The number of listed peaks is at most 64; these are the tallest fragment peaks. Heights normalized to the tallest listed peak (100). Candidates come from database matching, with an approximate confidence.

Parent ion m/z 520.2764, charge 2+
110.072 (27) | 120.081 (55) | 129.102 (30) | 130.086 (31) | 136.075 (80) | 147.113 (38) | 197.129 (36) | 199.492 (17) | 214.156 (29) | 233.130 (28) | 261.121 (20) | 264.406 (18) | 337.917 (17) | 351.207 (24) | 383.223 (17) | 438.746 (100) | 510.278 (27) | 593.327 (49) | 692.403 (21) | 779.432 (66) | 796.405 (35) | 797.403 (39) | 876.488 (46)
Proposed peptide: YPSVIEFGK, 0.99
Mods: none
Formula: C50H74N10O14
Theoretical neutral mass: 1038.5386 Da
Error: -0.3 ppm
Share of listed intensity explained: 69%
Backbone bonds with an ion: 6 of 8
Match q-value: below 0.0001
Protein: Histone acetyltransferase KAT6B (KAT6B, Q8WYB5)
Residues: 719-727
Measured neutral mass: 1038.538 Da
Peak identities: 147.113 is y1 | 351.207 is y3 | 593.327 is y5 | 692.403 is y6 | 779.432 is y7 | 876.488 is y8 | 438.746 is y8++ | 261.121 is b2 | 129.102 is y1-H2O | 130.086 is y1-NH3 | 233.130 is a2 | 120.081 is immonium F | 136.075 is immonium Y

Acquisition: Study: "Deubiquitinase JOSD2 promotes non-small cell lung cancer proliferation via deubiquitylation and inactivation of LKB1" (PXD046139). Sample species: Homo sapiens. Experimental condition: material: cell lysate affinity pull-down. For digestion, trypsin was used. Acquisition details: instrument Q Exactive Plus, fragmentation HCD.